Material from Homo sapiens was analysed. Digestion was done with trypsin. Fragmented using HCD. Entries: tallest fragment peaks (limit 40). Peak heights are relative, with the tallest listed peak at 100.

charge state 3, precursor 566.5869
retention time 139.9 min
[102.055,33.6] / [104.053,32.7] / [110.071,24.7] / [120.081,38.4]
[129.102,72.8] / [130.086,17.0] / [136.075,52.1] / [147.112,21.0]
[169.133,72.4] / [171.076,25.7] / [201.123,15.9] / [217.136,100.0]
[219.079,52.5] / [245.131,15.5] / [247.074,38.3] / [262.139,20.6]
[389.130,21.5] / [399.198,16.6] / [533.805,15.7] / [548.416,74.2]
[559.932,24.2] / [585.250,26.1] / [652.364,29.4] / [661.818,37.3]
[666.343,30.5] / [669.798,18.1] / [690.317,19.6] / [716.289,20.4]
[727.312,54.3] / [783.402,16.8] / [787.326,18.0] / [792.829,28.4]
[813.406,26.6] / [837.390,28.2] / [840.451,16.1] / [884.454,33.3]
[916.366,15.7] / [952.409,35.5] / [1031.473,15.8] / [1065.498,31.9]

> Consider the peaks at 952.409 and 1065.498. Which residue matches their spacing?
They sit 113.089 apart, and that matches leucine or isoleucine (L/I) (residue mass 113.084).

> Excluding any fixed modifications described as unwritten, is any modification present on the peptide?
None.

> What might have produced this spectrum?
IMDSGELDFYQHDK
How sure: 99%

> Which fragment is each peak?
m/z 147.112: y1 +K
m/z 262.139: y2 +D
m/z 399.198: y3 +H
m/z 690.317: y5 +YQ
m/z 837.390: y6 +F
m/z 952.409: y7 +D
m/z 1065.498: y8 +L
m/z 669.798: y11 2+ +SGE
m/z 727.312: y12 2+ +D
m/z 792.829: y13 2+ +M
m/z 245.131: b2 +IM
m/z 129.102: y1-H2O
m/z 130.086: y1-NH3
m/z 217.136: a2
m/z 219.079: MD-CO internal
m/z 247.074: MD internal
m/z 389.130: DSGE internal
m/z 102.055: imm. E
m/z 104.053: imm. M
m/z 110.071: imm. H
m/z 120.081: imm. F
m/z 136.075: imm. Y